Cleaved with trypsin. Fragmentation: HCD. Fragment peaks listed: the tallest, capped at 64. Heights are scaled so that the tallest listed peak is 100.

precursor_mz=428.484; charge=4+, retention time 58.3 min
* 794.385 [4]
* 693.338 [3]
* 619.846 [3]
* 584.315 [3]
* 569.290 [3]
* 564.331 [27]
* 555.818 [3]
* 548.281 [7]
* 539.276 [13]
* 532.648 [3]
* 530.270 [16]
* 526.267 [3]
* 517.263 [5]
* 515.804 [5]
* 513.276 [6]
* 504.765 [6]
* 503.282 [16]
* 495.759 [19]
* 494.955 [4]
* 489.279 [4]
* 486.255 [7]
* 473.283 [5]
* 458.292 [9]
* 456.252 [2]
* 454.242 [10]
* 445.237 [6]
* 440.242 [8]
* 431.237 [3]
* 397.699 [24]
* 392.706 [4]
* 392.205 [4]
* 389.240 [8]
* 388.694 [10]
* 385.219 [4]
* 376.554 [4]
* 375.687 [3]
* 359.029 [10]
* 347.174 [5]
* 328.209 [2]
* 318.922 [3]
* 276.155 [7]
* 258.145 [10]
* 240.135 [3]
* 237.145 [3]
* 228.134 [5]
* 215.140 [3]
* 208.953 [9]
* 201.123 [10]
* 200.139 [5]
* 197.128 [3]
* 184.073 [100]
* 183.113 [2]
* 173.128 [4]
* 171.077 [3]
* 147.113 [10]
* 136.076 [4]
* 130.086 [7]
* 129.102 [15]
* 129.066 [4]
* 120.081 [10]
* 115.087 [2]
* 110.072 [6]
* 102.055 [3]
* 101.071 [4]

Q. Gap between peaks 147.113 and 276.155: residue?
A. The interval measures 129.042 and matches glutamate (E), residue mass 129.043.

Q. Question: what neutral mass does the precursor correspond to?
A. With 1.00728 as the proton mass, (m/z − 1.00728) × 4 = 1709.907 Da.

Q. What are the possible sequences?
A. AAQRHETLTSLNLEK
ID confidence: 99%
Close rivals: n/a

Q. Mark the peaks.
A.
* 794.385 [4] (b7)
* 693.338 [3] (b6)
* 619.846 [3] (unassigned)
* 584.315 [3] (unassigned)
* 569.290 [3] (unassigned)
* 564.331 [27] (unassigned)
* 555.818 [3] (unassigned)
* 548.281 [7] (b10^2)
* 539.276 [13] (b10-H2O^2)
* 532.648 [3] (unassigned)
* 530.270 [16] (unassigned)
* 526.267 [3] (unassigned)
* 517.263 [5] (unassigned)
* 515.804 [5] (unassigned)
* 513.276 [6] (unassigned)
* 504.765 [6] (b9^2)
* 503.282 [16] (y4)
* 495.759 [19] (b9-H2O^2)
* 494.955 [4] (unassigned)
* 489.279 [4] (unassigned)
* 486.255 [7] (y4-NH3)
* 473.283 [5] (unassigned)
* 458.292 [9] (unassigned)
* 456.252 [2] (unassigned)
* 454.242 [10] (b8^2)
* 445.237 [6] (b8-H2O^2)
* 440.242 [8] (unassigned)
* 431.237 [3] (unassigned)
* 397.699 [24] (b7^2)
* 392.706 [4] (unassigned)
* 392.205 [4] (unassigned)
* 389.240 [8] (y3)
* 388.694 [10] (b7-H2O^2)
* 385.219 [4] (unassigned)
* 376.554 [4] (unassigned)
* 375.687 [3] (unassigned)
* 359.029 [10] (unassigned)
* 347.174 [5] (b6^2)
* 328.209 [2] (unassigned)
* 318.922 [3] (unassigned)
* 276.155 [7] (y2)
* 258.145 [10] (y2-H2O)
* 240.135 [3] (unassigned)
* 237.145 [3] (unassigned)
* 228.134 [5] (unassigned)
* 215.140 [3] (unassigned)
* 208.953 [9] (unassigned)
* 201.123 [10] (unassigned)
* 200.139 [5] (unassigned)
* 197.128 [3] (unassigned)
* 184.073 [100] (unassigned)
* 183.113 [2] (unassigned)
* 173.128 [4] (unassigned)
* 171.077 [3] (unassigned)
* 147.113 [10] (y1)
* 136.076 [4] (unassigned)
* 130.086 [7] (y1-NH3)
* 129.102 [15] (y1-H2O)
* 129.066 [4] (unassigned)
* 120.081 [10] (unassigned)
* 115.087 [2] (a2)
* 110.072 [6] (Imm-H)
* 102.055 [3] (Imm-E)
* 101.071 [4] (Imm-Q)

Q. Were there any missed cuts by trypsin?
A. Yes, 1; the enzyme did not cut after R4.

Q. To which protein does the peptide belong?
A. Protein FAM162A (FAM162A, Q96A26), residues 125 to 139.

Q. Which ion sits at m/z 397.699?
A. Assignment for m/z 397.699: b7^2, i.e. the first 7 residues (AAQRHET), charge 2+.